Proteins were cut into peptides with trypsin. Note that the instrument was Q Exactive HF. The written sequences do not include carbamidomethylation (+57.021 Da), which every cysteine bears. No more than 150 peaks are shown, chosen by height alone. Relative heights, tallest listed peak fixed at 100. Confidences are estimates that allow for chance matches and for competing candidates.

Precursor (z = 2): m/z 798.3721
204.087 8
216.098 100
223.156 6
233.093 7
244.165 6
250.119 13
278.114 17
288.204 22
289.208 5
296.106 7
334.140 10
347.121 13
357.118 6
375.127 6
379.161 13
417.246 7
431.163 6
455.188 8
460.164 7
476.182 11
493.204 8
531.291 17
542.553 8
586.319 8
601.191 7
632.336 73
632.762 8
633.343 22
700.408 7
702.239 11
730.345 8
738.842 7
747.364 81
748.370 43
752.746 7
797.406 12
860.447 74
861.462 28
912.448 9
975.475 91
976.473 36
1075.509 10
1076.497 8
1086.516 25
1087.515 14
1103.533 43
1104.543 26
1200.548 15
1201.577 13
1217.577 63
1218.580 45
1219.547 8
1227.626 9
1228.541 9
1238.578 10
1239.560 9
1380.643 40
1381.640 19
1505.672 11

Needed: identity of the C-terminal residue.
That is arginine (R).

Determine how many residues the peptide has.
It has 13 residues.

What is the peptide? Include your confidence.
TNYNQDIDTNELR - 99%

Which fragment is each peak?
- y2, 288.204
- y3, 417.246
- y4, 531.291
- y5, 632.336
- y6, 747.364
- y7, 860.447
- y8, 975.475
- y9, 1103.533
- y10, 1217.577
- y11, 1380.643
- b2, 216.098
- b3, 379.161
- b4, 493.204
- y9-17, 1086.516
- y10-17, 1200.548
- y12-18^2, 738.842
- b4-17, 476.182
- int NY-28, 250.119
- int NY, 278.114
- int DTNE, 460.164
- y2 M+1, 289.208
- y5 M+1, 633.343
- y6 M+1, 748.370
- y8 M+1, 976.473
- y9-17 M+1, 1087.515
- y9 M+1, 1104.543
- y10 M+1, 1218.580
- y11 M+1, 1381.640

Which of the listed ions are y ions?
y2, y3, y4, y5, y6, y7, y8, y9, y10 and y11.

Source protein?
Gastric triacylglycerol lipase-like (LOC113512065, A0ABM3ME14), residues 498 to 510.

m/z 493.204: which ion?
That peak, m/z 493.204, is b4: the first 4 residues (TNYN), charge 1+.